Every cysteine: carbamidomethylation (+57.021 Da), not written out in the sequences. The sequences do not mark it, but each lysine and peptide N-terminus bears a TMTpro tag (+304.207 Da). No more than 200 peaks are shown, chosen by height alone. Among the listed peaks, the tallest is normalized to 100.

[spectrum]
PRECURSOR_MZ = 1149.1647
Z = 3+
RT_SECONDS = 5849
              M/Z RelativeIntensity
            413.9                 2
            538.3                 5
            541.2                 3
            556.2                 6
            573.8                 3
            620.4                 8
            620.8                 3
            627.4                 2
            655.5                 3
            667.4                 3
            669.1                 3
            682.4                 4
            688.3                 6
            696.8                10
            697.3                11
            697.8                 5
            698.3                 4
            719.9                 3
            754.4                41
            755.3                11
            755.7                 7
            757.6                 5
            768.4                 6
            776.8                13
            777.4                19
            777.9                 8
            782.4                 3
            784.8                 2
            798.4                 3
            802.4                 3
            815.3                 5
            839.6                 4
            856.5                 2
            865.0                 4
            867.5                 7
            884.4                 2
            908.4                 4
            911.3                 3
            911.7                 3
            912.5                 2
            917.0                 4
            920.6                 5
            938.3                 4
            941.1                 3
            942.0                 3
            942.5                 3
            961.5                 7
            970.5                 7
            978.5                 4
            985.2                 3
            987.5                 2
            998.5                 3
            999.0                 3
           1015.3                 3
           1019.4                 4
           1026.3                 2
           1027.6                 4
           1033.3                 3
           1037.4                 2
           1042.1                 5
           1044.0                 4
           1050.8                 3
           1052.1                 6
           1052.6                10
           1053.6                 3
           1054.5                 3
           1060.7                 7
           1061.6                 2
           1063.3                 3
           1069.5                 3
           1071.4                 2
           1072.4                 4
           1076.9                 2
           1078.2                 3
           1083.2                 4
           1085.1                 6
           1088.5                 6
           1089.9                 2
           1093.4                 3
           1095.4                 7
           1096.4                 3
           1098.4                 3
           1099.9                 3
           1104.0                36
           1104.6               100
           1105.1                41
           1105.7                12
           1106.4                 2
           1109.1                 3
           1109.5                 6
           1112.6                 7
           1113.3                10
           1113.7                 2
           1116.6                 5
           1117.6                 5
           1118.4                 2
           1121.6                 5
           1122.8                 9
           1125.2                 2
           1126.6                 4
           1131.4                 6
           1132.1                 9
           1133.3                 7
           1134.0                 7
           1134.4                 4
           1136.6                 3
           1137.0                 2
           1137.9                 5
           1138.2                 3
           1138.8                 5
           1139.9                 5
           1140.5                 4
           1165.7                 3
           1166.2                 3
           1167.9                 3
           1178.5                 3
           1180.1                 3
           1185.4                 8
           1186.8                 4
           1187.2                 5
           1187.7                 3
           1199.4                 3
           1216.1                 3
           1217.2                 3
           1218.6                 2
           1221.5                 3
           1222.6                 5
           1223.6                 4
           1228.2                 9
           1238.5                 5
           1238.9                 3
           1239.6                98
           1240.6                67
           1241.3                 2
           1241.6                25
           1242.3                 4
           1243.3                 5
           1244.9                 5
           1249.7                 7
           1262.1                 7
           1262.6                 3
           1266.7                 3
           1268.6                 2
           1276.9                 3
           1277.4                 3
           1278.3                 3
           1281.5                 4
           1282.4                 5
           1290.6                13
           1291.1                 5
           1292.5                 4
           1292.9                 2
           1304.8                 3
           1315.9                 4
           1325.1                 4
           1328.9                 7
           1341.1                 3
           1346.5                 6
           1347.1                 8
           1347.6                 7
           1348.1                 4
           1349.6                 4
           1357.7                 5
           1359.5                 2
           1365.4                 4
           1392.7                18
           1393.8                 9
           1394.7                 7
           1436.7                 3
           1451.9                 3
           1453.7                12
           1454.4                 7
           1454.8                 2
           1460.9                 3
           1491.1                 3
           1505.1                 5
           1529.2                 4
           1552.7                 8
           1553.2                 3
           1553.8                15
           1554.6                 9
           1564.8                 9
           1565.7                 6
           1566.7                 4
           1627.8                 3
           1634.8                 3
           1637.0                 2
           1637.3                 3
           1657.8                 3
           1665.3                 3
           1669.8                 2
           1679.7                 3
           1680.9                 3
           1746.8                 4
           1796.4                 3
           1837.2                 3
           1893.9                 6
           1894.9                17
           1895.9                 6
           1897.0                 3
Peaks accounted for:
y4 538.3
b8++ 620.4
y5 667.4
b3 682.4
y12++ 696.8
y6 754.4
y6 iso1 755.3
y13++ 776.8
y7 867.5
y9 1052.6
y9 iso1 1053.6
y19++ 1104.0
b8 1239.6
b8 iso1 1240.6
y12 1392.7
y12 iso1 1393.8
y13 1552.7
b25-H2O++ 1553.8
b11 1564.8
b11 iso1 1565.7
b14 1893.9
ID: DDFDNDNVPDIDDVCPENNAISETDFR
Certainty: 0.90
Next best: none
PTMs: only the fixed ones | Calculated mass: 3444.4860 Da | Error: -4.0 ppm | Explained intensity: 29% | Observed mass: 3444.472 Da

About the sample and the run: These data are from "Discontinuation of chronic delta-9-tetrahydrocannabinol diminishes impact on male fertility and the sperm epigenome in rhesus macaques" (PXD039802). Taxonomy: Macaca mulatta. Conditions of this sample: run type: fraction series; material: seminal fluid; mixed conditions: pre-THC, moderate THC, heavy THC and post-discontinuation samples plus pooled reference. The sample was digested using trypsin. Acquisition instrument: Orbitrap Fusion. Fragment tolerance: 0.5 m/z.